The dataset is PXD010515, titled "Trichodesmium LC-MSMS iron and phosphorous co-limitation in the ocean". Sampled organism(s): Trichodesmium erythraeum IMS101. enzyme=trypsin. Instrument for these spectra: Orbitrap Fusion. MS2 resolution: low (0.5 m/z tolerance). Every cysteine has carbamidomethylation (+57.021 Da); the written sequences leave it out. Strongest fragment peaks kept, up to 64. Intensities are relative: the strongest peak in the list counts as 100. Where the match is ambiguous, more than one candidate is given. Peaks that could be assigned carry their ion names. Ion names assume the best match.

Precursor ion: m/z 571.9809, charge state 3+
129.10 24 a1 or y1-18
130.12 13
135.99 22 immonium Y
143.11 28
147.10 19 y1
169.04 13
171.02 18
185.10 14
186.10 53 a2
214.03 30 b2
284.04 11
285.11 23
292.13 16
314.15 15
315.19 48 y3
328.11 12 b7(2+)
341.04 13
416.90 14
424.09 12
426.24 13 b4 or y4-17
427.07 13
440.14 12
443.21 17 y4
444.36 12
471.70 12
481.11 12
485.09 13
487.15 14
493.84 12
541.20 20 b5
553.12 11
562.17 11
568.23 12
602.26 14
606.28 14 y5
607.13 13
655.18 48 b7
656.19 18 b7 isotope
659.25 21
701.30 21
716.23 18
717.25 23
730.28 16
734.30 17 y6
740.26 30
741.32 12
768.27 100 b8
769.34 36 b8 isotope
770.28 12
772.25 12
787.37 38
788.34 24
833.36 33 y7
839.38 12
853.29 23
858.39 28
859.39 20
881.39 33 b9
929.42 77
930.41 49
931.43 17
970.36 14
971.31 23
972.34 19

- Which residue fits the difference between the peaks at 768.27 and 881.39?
  A residue mass of 113.08, that of leucine or isoleucine (L/I), matches the observed gap of 113.12.

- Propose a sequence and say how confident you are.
  RGPDDGGLIVQYKPAK, almost certain

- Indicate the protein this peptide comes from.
  Carbohydrate-selective porin OprB (Tery_4466, Q10WC1), residues 265 to 280.

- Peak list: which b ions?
  b2, b5, b7, b8 and b9.

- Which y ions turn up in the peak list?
  y1, y3, y4, y5, y6 and y7.

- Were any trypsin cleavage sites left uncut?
  Missed sites: 1, after R1.